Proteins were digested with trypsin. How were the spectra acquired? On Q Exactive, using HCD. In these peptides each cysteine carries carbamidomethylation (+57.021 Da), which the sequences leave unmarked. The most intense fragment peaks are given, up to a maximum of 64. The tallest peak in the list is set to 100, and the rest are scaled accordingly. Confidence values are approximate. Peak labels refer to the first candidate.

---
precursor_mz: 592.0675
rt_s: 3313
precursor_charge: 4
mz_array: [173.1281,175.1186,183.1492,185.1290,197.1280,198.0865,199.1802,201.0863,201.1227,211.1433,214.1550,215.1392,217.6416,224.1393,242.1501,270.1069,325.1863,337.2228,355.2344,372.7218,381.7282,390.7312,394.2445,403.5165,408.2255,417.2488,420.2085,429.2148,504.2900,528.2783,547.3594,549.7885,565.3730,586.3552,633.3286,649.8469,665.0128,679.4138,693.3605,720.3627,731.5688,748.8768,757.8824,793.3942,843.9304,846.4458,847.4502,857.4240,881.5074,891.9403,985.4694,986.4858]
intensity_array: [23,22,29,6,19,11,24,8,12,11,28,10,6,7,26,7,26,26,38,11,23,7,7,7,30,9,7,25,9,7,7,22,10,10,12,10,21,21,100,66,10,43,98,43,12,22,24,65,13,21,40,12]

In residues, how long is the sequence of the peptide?
Residue count: 20.

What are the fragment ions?
173.1281 [internal-SL-CO] | 175.1186 [y1] | 183.1492 [internal-IP-CO] | 201.0863 [internal-AE] | 201.1227 [internal-SL] | 211.1433 [internal-IP] | 214.1550 [a2] | 224.1393 [b2-H2O] | 242.1501 [b2] | 325.1863 [internal-PLN] | 337.2228 [b3-H2O] | 355.2344 [b3] | 420.2085 [y6-H2O²⁺] | 429.2148 [y6²⁺] | 504.2900 [y3] | 547.3594 [b5-H2O] | 549.7885 [y8²⁺] | 565.3730 [b5] | 633.3286 [y4] | 649.8469 [y10²⁺] | 679.4138 [b6] | 693.3605 [y11²⁺] | 720.3627 [y5] | 748.8768 [y12-H2O²⁺] | 757.8824 [y12²⁺] | 793.3942 [y13²⁺] | 843.9304 [y14²⁺] | 857.4240 [y6] | 891.9403 [y15-H2O²⁺] | 985.4694 [y7]

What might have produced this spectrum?
- QLIPLNTAESLSLQHSESK(+114.04)R	99%

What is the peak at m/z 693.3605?
m/z: 693.3605 | Ion: y11²⁺ | Description: the last 11 residues (SLSLQHSESKR), charge 2+